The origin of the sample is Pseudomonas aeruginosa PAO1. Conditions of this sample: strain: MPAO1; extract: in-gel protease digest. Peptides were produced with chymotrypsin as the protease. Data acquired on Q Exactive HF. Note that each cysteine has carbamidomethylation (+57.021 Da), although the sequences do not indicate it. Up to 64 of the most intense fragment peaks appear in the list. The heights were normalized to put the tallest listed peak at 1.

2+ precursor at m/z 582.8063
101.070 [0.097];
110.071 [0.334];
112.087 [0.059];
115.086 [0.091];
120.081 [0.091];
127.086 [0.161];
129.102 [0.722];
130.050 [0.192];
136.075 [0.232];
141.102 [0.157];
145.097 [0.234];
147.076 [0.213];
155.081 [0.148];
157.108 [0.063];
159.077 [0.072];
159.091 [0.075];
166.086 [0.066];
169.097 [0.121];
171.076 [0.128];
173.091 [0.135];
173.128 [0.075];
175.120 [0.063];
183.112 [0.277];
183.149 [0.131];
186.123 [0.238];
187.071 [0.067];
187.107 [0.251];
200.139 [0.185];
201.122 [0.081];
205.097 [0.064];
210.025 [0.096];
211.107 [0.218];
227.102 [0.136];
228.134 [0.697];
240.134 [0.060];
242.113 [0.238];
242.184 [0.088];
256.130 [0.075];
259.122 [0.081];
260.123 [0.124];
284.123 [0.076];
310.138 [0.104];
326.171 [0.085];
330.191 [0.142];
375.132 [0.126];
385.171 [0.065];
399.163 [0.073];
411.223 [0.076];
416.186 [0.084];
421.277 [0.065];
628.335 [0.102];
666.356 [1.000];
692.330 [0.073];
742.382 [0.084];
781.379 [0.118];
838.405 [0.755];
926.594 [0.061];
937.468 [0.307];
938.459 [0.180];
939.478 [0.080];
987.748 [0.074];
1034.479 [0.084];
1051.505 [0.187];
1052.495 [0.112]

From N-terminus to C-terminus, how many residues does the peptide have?
It has 10 residues.

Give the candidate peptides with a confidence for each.
INVGDSRIYQ
Estimated probability: 0.99

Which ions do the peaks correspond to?
101.070 (Q immonium) | 112.087 (R-NH3 immonium) | 130.050 (y1-NH3+) | 136.075 (Y immonium) | 147.076 (y1+) | 200.139 (a2+) | 211.107 (b2-NH3+) | 228.134 (b2+) | 310.138 (y2+) | 416.186 (int. GDSR) | 666.356 (y5+) | 742.382 (b7+) | 781.379 (y6+) | 838.405 (y7+) | 937.468 (y8+) | 1034.479 (y9-NH3+) | 1051.505 (y9+)